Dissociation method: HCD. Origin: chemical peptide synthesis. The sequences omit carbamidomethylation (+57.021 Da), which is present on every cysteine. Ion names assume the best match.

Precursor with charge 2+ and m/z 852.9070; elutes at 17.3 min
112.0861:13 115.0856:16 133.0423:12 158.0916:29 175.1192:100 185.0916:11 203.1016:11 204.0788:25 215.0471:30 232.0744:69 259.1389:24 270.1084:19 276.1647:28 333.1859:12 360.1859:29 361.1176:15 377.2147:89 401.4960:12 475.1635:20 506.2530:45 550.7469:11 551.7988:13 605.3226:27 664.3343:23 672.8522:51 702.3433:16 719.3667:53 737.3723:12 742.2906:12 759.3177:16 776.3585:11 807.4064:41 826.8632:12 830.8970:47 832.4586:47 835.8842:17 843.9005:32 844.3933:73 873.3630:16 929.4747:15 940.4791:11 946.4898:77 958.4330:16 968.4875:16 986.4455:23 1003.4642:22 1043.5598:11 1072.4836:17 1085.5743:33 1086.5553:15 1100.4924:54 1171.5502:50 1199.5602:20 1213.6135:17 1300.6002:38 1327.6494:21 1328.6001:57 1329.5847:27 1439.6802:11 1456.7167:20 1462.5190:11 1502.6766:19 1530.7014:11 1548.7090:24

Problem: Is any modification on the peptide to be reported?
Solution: None to report.

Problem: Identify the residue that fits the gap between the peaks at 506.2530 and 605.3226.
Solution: Difference 99.0696, in line with valine (V) (residue mass 99.0684).

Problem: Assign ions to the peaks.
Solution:
- y1, 175.12
- y2, 276.16
- y3, 377.21
- y4, 506.25
- y5, 605.32
- y6, 719.37
- y7, 832.46
- y8, 946.49
- y9++, 551.80
- y11++, 672.85
- y12++, 737.37
- b2, 232.07
- b3, 361.12
- b4, 475.16
- b6, 759.32
- b7, 873.36
- b8, 986.45
- b9, 1100.49
- b9++, 550.75
- b10, 1199.56
- b11, 1328.60
- b13, 1530.70
- y1-NH3, 158.09
- y2-NH3, 259.14
- y3-NH3, 360.19
- y6-NH3, 702.34
- y8-NH3, 929.47
- y9-NH3, 1085.57
- y10-NH3, 1213.61
- y11-NH3, 1327.65
- y11-NH3++, 664.33
- y12-NH3, 1456.72
- b6-NH3, 742.29
- a2, 204.08
- a11, 1300.60
- precursor-H2O++, 843.90
- precursor-NH3++, 844.39
- internal TT-H2O, 185.09
- internal TT, 203.10
- imm(R-NH3), 112.09
- imm(C(cam)), 133.04

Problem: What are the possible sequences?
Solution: ACENQRNLNVETTR
Estimated confidence: 0.99

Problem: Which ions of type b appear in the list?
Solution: b2, b3, b4, b6, b7, b8, b9, b10, b11 and b13.

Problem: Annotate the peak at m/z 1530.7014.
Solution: m/z 1530.7014 is b13: the first 13 residues (ACENQRNLNVETT), charge 1+.

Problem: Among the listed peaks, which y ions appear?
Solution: y1, y2, y3, y4, y5, y6, y7, y8, y9, y11 and y12.